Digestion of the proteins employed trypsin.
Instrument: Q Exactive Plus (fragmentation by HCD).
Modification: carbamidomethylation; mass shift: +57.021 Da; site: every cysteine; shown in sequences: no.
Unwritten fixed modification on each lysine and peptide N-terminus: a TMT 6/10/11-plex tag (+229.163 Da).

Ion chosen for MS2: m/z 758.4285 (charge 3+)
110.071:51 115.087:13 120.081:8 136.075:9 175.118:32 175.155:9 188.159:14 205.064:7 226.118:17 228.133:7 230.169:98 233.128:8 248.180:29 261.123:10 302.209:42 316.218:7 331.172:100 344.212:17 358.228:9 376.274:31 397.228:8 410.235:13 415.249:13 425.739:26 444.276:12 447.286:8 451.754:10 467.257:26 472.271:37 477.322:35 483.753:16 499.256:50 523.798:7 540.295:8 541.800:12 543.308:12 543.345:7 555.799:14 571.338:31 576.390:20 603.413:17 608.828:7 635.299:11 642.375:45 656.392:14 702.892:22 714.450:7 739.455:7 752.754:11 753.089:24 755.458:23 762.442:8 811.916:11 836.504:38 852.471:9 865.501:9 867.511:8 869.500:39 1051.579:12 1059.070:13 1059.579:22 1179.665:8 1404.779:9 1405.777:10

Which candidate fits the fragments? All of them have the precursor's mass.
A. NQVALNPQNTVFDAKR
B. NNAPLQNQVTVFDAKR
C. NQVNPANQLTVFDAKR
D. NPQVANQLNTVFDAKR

A, i.e. NQVALNPQNTVFDAKR. Matched b and y fragment ions: 13 for A, 5 for B, 7 for C and 6 for D.

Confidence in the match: near certain
Interpreted peaks: whole tag 230.169, b_4+ 642.375, y_3++ 302.209, b_6+ 869.500, b_2+ 472.271, y_1+ 175.118, b_3+ 571.338, prec-NH3+++ M+1 753.089, b_5+ 755.458, y_10++ 702.892, y_3+ 603.413, b_1+ 344.212, a_2+ 444.276, prec-NH3+++ 752.754, y_10+ M+1 1405.777, b_6-NH3+ 852.471, y_5+ 865.501, y_10+ 1404.779, imm. F 120.081, y_8+ 1179.665, a_3+ 543.345, a_1+ 316.218